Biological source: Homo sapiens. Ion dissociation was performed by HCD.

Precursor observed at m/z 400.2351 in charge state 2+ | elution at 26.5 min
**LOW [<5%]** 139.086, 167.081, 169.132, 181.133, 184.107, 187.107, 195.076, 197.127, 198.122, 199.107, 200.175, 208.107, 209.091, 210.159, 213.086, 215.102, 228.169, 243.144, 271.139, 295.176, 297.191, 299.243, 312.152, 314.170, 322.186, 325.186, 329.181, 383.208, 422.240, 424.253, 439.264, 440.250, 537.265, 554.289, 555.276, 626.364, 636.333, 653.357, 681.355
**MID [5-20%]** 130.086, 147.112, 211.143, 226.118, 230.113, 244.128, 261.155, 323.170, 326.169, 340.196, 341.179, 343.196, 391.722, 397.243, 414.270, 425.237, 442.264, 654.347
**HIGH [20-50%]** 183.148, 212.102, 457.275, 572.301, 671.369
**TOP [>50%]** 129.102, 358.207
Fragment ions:
| m/z | ion |
|---|---|
| 147.112 | y1 +K |
| 261.155 | y2 +N |
| 358.207 | y3 +P |
| 457.275 | y4 +V |
| 572.301 | y5 +D |
| 671.369 | y6 +V |
| 228.169 | b2 +KV |
| 343.196 | b3 +D |
| 442.264 | b4 +V |
| 653.357 | b6 +PN |
| 129.102 | y1-H2O |
| 130.086 | y1-NH3 |
| 243.144 | y2-H2O |
| 244.128 | y2-NH3 |
| 340.196 | y3-H2O |
| 341.179 | y3-NH3 |
| 439.264 | y4-H2O |
| 440.250 | y4-NH3 |
| 554.289 | y5-H2O |
| 555.276 | y5-NH3 |
| 654.347 | y6-NH3 |
| 210.159 | b2-H2O |
| 211.143 | b2-NH3 |
| 325.186 | b3-H2O |
| 326.169 | b3-NH3 |
| 424.253 | b4-H2O |
| 425.237 | b4-NH3 |
| 636.333 | b6-NH3 |
| 200.175 | a2 |
| 414.270 | a4 |
| 391.722 | precursor-NH3^2+ |
| 169.132 | internal VP-CO |
| 184.107 | internal PN-CO |
| 187.107 | internal VD-CO |
| 197.127 | internal VP |
| 212.102 | internal PN |
| 215.102 | internal VD |
| 312.152 | internal DVP |
| 314.170 | internal VDV |
Peptide: KVDVPNK, probability 99%
Monoisotopic mass: 798.4600 Da; Bond coverage: 6 of 6; Taxon: Homo sapiens; Neutral mass: 798.456 Da; Order not fixed by the main ion series: none